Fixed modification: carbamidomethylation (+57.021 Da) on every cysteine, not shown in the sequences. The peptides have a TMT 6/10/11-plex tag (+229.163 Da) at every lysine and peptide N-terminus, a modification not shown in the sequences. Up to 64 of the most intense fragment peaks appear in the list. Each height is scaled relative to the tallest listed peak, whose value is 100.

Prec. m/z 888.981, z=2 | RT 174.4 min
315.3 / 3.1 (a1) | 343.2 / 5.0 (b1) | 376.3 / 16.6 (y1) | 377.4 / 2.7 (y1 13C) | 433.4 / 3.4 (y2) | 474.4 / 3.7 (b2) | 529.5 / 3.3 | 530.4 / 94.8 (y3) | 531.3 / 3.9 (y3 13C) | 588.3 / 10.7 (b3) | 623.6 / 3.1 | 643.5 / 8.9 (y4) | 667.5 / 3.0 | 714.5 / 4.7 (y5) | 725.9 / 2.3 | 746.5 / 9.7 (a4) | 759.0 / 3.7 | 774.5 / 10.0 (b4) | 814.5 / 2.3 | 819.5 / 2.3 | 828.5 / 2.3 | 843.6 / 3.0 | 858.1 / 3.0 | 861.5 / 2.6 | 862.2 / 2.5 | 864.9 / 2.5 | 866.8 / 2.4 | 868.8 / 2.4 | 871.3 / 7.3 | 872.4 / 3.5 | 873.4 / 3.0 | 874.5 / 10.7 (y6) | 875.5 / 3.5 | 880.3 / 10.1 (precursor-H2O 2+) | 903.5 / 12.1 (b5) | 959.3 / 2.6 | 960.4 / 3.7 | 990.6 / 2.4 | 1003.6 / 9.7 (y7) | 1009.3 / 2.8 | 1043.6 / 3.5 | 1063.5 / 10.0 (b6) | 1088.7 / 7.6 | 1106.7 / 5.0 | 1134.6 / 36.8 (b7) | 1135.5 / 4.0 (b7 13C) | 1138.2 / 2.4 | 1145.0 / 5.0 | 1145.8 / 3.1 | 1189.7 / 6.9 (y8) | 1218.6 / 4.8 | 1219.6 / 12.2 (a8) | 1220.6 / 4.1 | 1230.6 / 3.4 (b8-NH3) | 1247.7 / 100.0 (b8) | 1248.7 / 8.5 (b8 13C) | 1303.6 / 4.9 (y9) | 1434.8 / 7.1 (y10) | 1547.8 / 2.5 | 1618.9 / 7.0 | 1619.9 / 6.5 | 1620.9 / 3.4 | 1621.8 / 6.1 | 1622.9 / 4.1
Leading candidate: LMNWECAIPGK
Probability correct: 99%
Competing matches: -
Molecular formula: C74[13C]8H131N17[15N]2O20S2; Species: Homo sapiens; Termini: one end was not made by the enzyme

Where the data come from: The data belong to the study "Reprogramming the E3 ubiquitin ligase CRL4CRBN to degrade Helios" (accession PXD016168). Organism(s): Homo sapiens. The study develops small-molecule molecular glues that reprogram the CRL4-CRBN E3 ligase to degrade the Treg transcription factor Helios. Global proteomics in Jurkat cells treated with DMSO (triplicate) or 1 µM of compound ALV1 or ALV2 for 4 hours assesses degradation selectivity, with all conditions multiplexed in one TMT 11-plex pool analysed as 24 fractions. Sample conditions: run type: fraction series; strain: Jurkat; material: cells; health: T-cell acute lymphoblastic leukemia cell line; time: 4 hours; tmt channels: vehicle (DMSO) x3, ALV1 1 µM, ALV2 1 µM; fraction: 24. The peptides result from digestion with trypsin. Spectra from Orbitrap Fusion Lumos, fragmentation method CID. Fragment masses are of low resolution, good to about 0.5 m/z.